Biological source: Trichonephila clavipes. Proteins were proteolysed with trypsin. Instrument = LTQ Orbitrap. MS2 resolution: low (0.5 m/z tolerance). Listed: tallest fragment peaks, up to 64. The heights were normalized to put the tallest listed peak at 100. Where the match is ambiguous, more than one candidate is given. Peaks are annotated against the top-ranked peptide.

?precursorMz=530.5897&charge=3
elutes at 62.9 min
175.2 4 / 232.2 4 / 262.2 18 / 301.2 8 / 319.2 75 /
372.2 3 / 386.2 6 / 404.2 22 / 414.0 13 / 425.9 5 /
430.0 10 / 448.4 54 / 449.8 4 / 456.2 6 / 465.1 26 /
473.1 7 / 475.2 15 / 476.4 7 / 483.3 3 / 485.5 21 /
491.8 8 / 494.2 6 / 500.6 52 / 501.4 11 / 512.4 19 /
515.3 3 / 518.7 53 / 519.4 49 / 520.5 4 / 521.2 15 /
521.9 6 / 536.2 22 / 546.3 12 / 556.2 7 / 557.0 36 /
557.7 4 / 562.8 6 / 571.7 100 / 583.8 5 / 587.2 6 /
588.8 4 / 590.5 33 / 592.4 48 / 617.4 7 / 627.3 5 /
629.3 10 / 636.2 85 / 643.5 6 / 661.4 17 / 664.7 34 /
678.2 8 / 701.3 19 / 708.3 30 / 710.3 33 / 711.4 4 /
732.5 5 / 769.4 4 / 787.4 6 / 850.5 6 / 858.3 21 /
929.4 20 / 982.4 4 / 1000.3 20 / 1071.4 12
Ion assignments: no ion series assigned
Putative peptide: unknown
Precursor neutral mass: 1588.747 Da